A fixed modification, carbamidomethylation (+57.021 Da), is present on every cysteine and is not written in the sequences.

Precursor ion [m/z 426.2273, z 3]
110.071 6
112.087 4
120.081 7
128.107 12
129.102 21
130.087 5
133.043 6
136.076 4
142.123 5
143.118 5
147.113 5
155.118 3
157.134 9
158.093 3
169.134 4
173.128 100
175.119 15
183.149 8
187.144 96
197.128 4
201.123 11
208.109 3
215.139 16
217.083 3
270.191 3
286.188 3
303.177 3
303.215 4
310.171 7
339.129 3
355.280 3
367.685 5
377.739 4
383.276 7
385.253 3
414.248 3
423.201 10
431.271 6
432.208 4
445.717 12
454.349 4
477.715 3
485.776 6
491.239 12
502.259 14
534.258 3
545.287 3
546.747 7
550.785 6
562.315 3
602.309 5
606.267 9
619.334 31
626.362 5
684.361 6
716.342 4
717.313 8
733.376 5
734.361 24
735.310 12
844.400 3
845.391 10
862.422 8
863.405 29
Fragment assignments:
- 112.087: R-NH3 immonium
- 129.102: y1-H2O
- 130.087: y1-NH3
- 147.113: y1
- 173.128: a2
- 201.123: b2
- 286.188: y2-NH3
- 303.215: y2
- 310.171: y5^2+
- 414.248: y3-NH3
- 423.201: y7-NH3^2+
- 431.271: y3
- 545.287: y4-NH3
- 562.315: y4
- 602.309: y5-NH3
- 619.334: y5
- 716.342: y6-NH3
- 733.376: y6
- 844.400: y7-H2O
- 845.391: y7-NH3
- 862.422: y7
Proposed sequence: TVTIENGMQRK, 99%
Elemental formula: C52H93N17O18S
Calculated monoisotopic mass: 1275.6605 Da
Error: -0.4 ppm
Matched intensity: 38%
Backbone bonds with an ion: 8 of 10
Measured neutral mass: 1275.660 Da
Stretches of unproven order: T1-V2, T3-I4

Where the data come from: Experimental condition: run type: standard. For these spectra the fragmentation method was HCD. Sample: chemically synthesised peptides.